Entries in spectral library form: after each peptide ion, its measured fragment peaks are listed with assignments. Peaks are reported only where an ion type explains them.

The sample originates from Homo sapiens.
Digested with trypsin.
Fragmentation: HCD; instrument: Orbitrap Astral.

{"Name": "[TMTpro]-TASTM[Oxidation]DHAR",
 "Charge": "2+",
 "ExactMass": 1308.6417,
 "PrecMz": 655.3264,
 "MZ": [110.071, 175.119, 246.156, 383.213, 406.265, 477.299, 498.239, 623.328, 646.329, 646.811, 769.363, 863.446, 927.437, 1046.500],
 "relInt": [13, 15, 3, 69, 5, 5, 3, 100, 3, 3, 2, 32, 3, 3],
 "annotation": ["imm(H)", "y1", "y2", "y3", "b1", "b2", "y4", "parent-CH4SO^2", "parent-H2O^2", "parent-NH3^2", "y7-CH4SO", "b6-CH4SO", "b6", "b7-H2O"]}
Posterior probability: 0.99

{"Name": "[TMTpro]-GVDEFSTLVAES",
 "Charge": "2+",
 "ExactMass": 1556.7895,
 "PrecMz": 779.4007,
 "MZ": [120.081, 201.088, 288.118, 362.241, 461.301, 576.337, 705.373, 770.398, 770.886, 852.442, 921.475, 939.471, 1012.526, 1022.516, 1040.519, 1135.588, 1153.619],
 "relInt": [60, 17, 16, 6, 7, 30, 100, 7, 7, 36, 22, 20, 5, 59, 34, 7, 24],
 "annotation": ["imm(F)", "internal-AE", "y3-H2O", "b1", "b2", "b3", "b4", "parent-H2O^2", "parent-NH3^2", "b5", "b6-H2O", "b6", "a7", "b7-H2O", "b7", "b8-H2O", "b8"]}
Posterior probability: 0.99

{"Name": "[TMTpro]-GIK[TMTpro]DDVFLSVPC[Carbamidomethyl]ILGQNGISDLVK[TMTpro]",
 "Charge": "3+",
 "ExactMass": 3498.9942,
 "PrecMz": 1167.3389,
 "MZ": [305.213, 362.232, 371.175, 451.319, 533.366, 550.387, 569.338, 618.872, 663.473, 692.403, 748.946, 783.471, 783.957, 792.465, 865.545, 1027.078, 1035.643, 1149.668, 1161.674, 1236.741, 1259.743, 1334.763],
 "relInt": [8, 13, 27, 100, 13, 36, 51, 12, 18, 11, 36, 38, 70, 68, 10, 15, 21, 14, 23, 9, 10, 13],
 "annotation": ["tag ion", "b1", "internal-PC[Carbamidomethyl]I", "y1", "y2-NH3", "y2", "b5^2", "b6^2", "y3", "b7^2", "b8^2", "b9-H2O^2", "b9-NH3^2", "b9^2", "y5", "b13^2", "y7", "y8", "parent-NH3^3", "b6", "y9-H2O", "y10"]}
Posterior probability: 0.99